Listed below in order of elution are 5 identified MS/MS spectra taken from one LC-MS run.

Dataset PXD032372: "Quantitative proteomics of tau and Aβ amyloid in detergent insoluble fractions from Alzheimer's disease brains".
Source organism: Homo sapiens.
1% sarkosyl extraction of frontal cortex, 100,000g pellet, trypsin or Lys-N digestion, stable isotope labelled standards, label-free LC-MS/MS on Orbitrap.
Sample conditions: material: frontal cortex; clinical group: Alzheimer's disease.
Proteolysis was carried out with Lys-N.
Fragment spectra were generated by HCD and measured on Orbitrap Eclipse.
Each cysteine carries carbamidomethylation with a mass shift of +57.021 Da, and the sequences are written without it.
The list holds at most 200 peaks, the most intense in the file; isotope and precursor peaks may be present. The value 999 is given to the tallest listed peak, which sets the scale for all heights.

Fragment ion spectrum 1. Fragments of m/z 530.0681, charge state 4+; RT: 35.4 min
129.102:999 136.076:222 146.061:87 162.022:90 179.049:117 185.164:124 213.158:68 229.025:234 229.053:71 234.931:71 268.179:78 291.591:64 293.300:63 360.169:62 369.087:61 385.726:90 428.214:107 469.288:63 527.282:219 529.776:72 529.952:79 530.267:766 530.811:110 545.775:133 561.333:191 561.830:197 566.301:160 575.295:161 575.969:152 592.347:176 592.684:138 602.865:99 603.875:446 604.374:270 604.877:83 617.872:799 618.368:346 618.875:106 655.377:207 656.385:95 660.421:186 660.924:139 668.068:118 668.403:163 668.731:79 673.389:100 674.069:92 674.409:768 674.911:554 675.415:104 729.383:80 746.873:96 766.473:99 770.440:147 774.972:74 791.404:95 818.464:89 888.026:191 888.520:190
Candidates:
1) KRPAVASARPSILPSKDVKP - 90%
Share of listed intensity explained: 46%; Protein match: Microtubule-associated protein 4 (MAP4, P27816)
Fragment ions: y6 = 673.389; y7 = 770.440; y7(2+) = 385.726; b9(2+) = 469.288; b11(2+) = 561.333; b12(2+) = 617.872; b13(2+) = 674.409; b17(2+) = 888.026; b17(3+) = 592.347; b19(3+) = 668.068; y6-H2O = 655.377; b2-NH3 = 268.179; internal PSKD = 428.214; internal PSKDV = 527.282; b11(2+)+i = 561.830; b17(3+)+i = 592.684; b12(2+)+i = 618.368; y6-H2O+i = 656.385; b19(3+)+i = 668.403; b13(2+)+i = 674.911; b13(2+)+2i = 675.415; b17(2+)+i = 888.520

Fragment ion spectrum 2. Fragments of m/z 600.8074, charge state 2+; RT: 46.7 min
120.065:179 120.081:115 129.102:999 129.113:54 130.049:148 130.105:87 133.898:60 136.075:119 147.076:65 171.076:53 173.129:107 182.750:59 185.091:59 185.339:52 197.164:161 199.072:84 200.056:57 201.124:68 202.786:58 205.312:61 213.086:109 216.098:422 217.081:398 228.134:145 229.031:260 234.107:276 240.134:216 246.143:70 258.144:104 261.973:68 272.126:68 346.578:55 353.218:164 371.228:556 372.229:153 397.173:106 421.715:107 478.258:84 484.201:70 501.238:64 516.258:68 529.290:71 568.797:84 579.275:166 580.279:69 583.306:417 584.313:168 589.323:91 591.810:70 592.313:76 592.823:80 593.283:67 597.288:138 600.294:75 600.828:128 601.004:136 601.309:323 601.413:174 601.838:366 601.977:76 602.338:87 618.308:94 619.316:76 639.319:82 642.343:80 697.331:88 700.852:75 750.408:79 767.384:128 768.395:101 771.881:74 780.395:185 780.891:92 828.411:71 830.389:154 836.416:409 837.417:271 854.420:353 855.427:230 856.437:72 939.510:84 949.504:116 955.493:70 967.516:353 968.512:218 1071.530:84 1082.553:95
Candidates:
1) KEIPDPSSINT - 99%
Share of listed intensity explained: 51%; Protein match: Plasma membrane calcium-transporting ATPase 2 (ATP2B2, Q01814)
Fragment ions: y1 = 120.065; y2 = 234.107; y6 = 618.308; y8 = 830.389; b2 = 258.144; b3 = 371.228; b5 = 583.306; b7 = 767.384; b8 = 854.420; b9 = 967.516; y2-H2O = 216.098; y2-NH3 = 217.081; b2-H2O = 240.134; b3-H2O = 353.218; b8-H2O = 836.416; b9-H2O = 949.504; a9 = 939.510; precursor-H2O(2+) = 591.810; internal SI-CO = 173.129; internal PS = 185.091; internal SI = 201.124; internal PD = 213.086; internal IN = 228.134; internal PDPS = 397.173; internal PDPSS = 484.201; internal PDPSSI = 597.288; b3+i = 372.229; b5+i = 584.313; precursor-H2O(2+)+i = 592.313; y6+i = 619.316; b8-H2O+i = 837.417; b8+i = 855.427; b8+2i = 856.437; b9+i = 968.512

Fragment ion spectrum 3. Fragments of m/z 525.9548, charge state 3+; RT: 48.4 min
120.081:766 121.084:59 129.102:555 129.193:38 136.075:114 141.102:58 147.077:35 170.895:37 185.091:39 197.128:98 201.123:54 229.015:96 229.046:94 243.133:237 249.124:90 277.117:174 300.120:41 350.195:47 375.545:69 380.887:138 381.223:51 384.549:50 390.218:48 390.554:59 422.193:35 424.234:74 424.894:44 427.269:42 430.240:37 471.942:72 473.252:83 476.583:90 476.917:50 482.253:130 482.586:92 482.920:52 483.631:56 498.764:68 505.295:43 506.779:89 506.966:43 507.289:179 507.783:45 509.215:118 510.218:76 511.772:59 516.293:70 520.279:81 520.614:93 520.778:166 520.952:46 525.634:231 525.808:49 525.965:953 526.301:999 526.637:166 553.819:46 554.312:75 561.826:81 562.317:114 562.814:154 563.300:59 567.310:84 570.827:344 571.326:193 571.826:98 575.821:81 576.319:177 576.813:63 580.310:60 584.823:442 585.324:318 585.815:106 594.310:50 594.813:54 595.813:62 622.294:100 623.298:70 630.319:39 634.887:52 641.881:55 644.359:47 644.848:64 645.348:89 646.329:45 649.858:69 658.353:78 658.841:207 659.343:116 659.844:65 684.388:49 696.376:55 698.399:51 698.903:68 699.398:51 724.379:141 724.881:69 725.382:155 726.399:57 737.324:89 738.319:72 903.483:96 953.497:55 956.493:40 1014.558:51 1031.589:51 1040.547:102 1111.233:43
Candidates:
1) KGTVSSRITTHFEL - 99%
Share of listed intensity explained: 27%; Protein match: GTP:AMP phosphotransferase AK3, mitochondrial (AK3, Q9UIJ7)
Fragment ions: y5 = 646.329; y10(2+) = 595.813; y11(2+) = 645.348; y13(2+) = 724.379; b10 = 1031.589; b10(2+) = 516.293; b11(2+) = 584.823; b12(2+) = 658.353; y2-H2O = 243.133; b7-H2O = 698.399; b7-NH3(2+) = 350.195; b10-NH3 = 1014.558; b10-H2O(2+) = 507.289; b11-H2O(2+) = 575.821; b11-NH3(2+) = 576.319; b12-NH3(2+) = 649.858; precursor-NH3(3+) = 520.279; internal VSSR = 430.240; imm F = 120.081; imm F+i = 121.084; precursor-NH3(3+)+i = 520.614; precursor-NH3(3+)+2i = 520.952; b11(2+)+i = 585.324; y13(2+)+i = 724.881
Another precursor seems to contribute: KTPVPSDIDISRSC/3 at m/z 525.60, with y4 = 509.215; y5 = 622.294; b7 = 725.382; y6 = 737.324; b9 = 953.497

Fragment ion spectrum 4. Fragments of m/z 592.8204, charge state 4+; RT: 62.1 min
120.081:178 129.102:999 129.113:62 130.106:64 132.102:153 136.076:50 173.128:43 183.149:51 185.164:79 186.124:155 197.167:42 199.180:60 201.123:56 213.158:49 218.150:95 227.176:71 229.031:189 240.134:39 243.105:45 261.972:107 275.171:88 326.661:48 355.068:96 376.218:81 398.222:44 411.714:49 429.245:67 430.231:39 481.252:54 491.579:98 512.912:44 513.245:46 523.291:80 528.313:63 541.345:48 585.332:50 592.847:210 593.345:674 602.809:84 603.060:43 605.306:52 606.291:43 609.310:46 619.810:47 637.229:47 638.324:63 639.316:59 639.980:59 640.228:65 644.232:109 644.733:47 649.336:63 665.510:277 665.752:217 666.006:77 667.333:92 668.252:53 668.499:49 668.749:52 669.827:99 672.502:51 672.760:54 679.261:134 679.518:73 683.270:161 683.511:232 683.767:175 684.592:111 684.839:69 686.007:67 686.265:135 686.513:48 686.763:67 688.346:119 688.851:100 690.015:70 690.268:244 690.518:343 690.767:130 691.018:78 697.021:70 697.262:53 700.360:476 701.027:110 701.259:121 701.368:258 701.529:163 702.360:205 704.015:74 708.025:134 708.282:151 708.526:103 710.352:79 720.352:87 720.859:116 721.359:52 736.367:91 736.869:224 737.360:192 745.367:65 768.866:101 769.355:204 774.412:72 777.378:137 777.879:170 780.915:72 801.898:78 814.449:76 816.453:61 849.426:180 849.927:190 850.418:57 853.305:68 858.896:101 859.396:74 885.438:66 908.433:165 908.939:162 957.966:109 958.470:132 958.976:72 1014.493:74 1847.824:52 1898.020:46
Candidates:
1) KVLLVVDEPHADWAKCFRGK - 90%
Share of listed intensity explained: 23%; Protein match: Synapsin-2 (SYN2, Q92777)
Fragment ions: y5 = 667.333; y6(2+) = 398.222; y10(2+) = 619.810; y11(2+) = 688.346; y12(2+) = 736.869; y12(3+) = 491.579; y14(2+) = 858.896; y15(2+) = 908.433; y16(2+) = 957.966; y17(2+) = 1014.493; y1-H2O = 129.102; y2-H2O = 186.124; y7-NH3 = 849.426; imm F = 120.081; imm R = 129.113; y1-H2O+i = 130.106; y11(2+)+i = 688.851; y14(2+)+i = 859.396; y15(2+)+i = 908.939; y16(2+)+i = 958.470; y16(2+)+2i = 958.976

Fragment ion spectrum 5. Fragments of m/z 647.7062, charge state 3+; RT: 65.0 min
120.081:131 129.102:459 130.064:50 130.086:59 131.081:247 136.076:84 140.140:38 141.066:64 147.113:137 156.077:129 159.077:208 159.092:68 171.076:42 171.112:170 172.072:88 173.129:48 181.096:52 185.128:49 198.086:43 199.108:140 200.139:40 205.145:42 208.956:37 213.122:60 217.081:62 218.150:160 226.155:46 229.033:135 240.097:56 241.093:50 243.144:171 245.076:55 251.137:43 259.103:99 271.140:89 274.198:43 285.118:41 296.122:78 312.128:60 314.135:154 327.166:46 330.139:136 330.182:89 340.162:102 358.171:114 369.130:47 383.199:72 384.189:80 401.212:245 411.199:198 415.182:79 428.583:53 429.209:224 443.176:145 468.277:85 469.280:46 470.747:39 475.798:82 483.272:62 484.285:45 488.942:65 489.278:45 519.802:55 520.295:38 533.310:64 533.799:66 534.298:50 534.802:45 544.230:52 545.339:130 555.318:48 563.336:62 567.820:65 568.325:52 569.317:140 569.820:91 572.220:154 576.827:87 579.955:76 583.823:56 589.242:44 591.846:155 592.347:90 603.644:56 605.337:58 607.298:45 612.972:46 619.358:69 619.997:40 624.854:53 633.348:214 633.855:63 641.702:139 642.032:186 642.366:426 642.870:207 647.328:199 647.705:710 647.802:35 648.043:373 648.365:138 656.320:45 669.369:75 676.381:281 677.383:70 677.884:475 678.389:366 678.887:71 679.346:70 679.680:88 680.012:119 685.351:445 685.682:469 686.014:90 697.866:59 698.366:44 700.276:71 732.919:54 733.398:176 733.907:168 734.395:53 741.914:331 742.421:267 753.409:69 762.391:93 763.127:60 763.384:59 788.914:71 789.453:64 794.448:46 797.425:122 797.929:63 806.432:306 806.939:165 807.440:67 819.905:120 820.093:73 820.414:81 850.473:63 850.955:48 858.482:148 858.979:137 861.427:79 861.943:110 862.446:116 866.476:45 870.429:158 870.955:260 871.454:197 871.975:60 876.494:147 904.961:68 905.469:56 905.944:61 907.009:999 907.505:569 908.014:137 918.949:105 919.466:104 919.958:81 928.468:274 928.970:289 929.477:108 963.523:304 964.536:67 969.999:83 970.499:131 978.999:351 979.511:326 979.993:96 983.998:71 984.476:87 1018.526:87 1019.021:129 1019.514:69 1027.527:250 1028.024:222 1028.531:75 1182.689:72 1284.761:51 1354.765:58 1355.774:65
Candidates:
1) KPQGRVVNVSSIMSVRAL - 90%
Share of listed intensity explained: 25%; Protein match: Carbonyl reductase [NADPH] 1 (CBR1, P16152)
Fragment ions: y5 = 545.339; y6 = 676.381; y8 = 876.494; y9 = 963.523; y15(2+) = 794.448; y16(2+) = 858.482; y17(2+) = 907.009; b2 = 226.155; b10(2+) = 533.310; b11(2+) = 576.827; y2-H2O = 185.128; y6-NH3(2+) = 330.182; b11-H2O(2+) = 567.820; b12-NH3(2+) = 624.854; b14-H2O(2+) = 733.398; precursor-H2O(3+) = 641.702; precursor-NH3(3+) = 642.032; precursor(3+) = 647.705; b11-H2O(2+)+i = 568.325; precursor-NH3(3+)+i = 642.366; precursor(3+)+i = 648.043; y6+i = 677.383; b14-H2O(2+)+i = 733.907; y16(2+)+i = 858.979; y17(2+)+i = 907.505; y17(2+)+2i = 908.014